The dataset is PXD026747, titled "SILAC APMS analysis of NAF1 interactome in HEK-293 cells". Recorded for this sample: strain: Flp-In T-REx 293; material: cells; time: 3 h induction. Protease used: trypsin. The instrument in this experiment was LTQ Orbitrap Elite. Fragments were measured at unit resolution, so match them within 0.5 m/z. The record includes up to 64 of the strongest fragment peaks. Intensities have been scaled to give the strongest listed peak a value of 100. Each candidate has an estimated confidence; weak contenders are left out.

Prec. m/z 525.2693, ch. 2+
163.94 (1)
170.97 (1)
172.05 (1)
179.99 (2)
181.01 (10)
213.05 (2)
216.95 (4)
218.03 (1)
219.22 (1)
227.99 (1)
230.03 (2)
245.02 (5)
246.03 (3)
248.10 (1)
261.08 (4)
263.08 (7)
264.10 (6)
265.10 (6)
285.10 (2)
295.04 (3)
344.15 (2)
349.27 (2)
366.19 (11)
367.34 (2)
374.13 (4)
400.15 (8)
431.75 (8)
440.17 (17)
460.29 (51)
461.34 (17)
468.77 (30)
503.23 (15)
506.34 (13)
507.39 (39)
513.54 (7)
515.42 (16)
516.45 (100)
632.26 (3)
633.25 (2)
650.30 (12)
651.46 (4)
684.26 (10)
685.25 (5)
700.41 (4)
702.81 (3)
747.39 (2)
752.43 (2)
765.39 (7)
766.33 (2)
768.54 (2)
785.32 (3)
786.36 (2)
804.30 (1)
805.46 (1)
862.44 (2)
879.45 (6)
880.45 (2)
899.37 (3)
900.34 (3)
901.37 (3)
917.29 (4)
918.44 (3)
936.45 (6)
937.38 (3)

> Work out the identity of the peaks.
265.10	y2+
366.19	y3+
503.23	y4+
650.30	y5+
765.39	y6+
879.45	y7+
440.17	y7++
936.45	y8+
468.77	y8++
285.10	b3+
400.15	b4+
684.26	b6+
785.32	b7+
899.37	b8+
632.26	y5-H2O+
862.44	y7-NH3+
516.45	prec-H2O++
367.34	y3+ iso1
651.46	y5+ iso1
685.25	b6+ iso1
766.33	y6+ iso1
786.36	b7+ iso1
880.45	y7+ iso1
937.38	y8+ iso1

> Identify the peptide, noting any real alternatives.
LGNDFHTNK[+4.0251] [0.99]

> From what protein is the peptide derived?
Small ribosomal subunit protein eS17 (RPS17, P08708), residues 24 to 32.

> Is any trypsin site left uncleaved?
There are none.